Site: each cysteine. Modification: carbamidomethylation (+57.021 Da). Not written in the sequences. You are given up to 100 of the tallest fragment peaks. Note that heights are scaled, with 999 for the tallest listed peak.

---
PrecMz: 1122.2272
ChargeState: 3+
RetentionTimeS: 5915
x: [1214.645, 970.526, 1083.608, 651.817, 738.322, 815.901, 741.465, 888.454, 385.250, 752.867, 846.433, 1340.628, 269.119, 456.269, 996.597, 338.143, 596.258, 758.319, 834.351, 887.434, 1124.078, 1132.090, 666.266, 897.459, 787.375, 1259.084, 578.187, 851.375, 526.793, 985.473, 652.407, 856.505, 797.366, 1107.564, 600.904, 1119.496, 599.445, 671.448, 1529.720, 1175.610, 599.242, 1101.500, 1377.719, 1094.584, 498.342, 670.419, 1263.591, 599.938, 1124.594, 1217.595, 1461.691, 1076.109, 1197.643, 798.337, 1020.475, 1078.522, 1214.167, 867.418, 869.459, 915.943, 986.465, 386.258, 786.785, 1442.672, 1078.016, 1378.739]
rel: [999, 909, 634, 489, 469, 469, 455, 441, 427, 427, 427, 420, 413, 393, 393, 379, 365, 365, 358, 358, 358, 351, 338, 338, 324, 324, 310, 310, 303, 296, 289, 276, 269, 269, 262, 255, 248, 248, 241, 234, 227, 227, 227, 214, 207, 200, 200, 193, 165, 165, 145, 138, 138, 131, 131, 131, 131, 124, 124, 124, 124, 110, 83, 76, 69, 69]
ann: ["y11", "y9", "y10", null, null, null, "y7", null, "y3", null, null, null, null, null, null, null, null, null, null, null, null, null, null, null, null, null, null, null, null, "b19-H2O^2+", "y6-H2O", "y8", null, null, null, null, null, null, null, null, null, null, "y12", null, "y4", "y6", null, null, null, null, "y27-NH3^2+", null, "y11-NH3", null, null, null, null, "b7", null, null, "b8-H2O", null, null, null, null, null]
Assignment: ALQLDYYHTPLMIGAAASAYMINDAATILPR [strong]
Modified residues: none
Molecular formula: C152H238N38O44S2
Mass error: -11.8 ppm
Intensity explained: 28%
Bond coverage: 10 of 30
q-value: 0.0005
Neutral mass: 3363.660 Da
Residues whose order the peaks leave open: A1-Y7, H8-A19, A26-T27, L29-R31

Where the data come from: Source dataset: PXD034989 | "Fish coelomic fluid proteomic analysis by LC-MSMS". Proteolysis: trypsin. Instrument for these spectra: timsTOF Pro.